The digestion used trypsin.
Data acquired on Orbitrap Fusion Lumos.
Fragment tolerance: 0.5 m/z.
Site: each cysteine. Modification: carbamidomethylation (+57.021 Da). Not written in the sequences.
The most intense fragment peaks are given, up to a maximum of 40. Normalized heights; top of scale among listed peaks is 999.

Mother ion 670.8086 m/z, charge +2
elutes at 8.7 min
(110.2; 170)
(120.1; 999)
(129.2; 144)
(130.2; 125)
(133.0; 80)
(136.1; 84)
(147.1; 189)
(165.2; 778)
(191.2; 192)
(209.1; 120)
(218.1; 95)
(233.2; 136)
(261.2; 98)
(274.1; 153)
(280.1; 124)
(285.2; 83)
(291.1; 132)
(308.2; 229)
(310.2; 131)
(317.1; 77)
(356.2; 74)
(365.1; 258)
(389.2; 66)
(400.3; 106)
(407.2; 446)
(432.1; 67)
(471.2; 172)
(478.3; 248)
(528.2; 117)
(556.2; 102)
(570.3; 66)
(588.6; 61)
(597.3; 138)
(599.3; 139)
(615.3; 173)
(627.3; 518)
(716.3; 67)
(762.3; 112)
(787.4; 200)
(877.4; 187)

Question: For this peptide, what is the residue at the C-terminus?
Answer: Residue: lysine (K).

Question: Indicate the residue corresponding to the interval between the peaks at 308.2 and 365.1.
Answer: The two peaks differ by 56.9; this matches glycine (G), residue mass 57.0.

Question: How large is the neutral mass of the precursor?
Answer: That works out to 1339.603 Da: (m/z − 1.00728) × 2.

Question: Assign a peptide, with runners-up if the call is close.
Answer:
  FCGVDFHAPYK | high

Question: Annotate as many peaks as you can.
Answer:
  147.1 y1
  310.2 y2
  407.2 y3
  478.3 y4
  615.3 y5
  762.3 y6
  877.4 y7
  308.2 b2
  365.1 b3
  129.2 y1-H2O
  389.2 y3-H2O
  280.1 a2
  597.3 y10²⁺ or y5-H2O
  110.2 immonium H
  136.1 immonium Y

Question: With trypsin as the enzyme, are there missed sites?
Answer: Count: 0.

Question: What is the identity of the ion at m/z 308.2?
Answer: The ion b2 accounts for m/z 308.2: the first 2 residues (FC), charge 1+.